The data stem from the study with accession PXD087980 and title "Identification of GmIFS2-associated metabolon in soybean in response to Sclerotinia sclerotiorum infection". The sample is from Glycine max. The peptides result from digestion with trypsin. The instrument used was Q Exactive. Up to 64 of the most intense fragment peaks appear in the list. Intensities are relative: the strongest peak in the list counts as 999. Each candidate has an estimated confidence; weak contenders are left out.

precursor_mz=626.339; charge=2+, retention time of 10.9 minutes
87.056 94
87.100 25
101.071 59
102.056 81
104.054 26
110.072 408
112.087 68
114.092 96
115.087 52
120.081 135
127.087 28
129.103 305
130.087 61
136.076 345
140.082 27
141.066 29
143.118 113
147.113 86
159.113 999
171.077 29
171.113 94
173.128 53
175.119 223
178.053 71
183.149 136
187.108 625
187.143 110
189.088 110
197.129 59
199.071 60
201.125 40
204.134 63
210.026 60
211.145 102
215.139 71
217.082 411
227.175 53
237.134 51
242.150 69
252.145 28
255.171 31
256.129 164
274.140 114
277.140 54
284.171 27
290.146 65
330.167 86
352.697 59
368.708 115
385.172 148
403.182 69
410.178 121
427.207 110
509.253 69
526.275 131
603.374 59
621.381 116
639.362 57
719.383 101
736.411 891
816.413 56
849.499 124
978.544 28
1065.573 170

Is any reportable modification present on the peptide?
No, none to report.

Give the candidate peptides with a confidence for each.
SVSELPIVHRD
P(correct): 99%

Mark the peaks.
159.11: a2 | 736.41: y6 | 187.11: b2 | 217.08: SE internal | 110.07: H immonium | 1065.57: y9 | 256.13: b3-H2O | 385.17: b4-H2O | 183.15: LP-CO internal | 526.28: y4 | 849.50: y7 | 410.18: y3-NH3 | 368.71: y6 2+ | 274.14: b3 | 427.21: y3 | 189.09: SE-CO internal | 211.15: LP internal | 719.38: y6-NH3 | 330.17: SEL internal | 102.06: E immonium | 403.18: b4 | 509.25: y4-NH3 | 112.09: R-NH3 immonium | 290.15: y2 | 199.07: SE-H2O internal | 603.37: PIVHR internal | 639.36: y5 | 237.13: VH internal | 978.54: y8

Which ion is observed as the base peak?
Ion: a2. m/z: 159.113. Corresponds to the first 2 residues (SV), charge 1+, minus CO.

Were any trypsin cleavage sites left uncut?
Total missed: 1 (after R10).

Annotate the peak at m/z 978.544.
m/z 978.544 corresponds to y8, i.e. the last 8 residues (ELPIVHRD), charge 1+.

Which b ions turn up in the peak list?
b2, b3 and b4.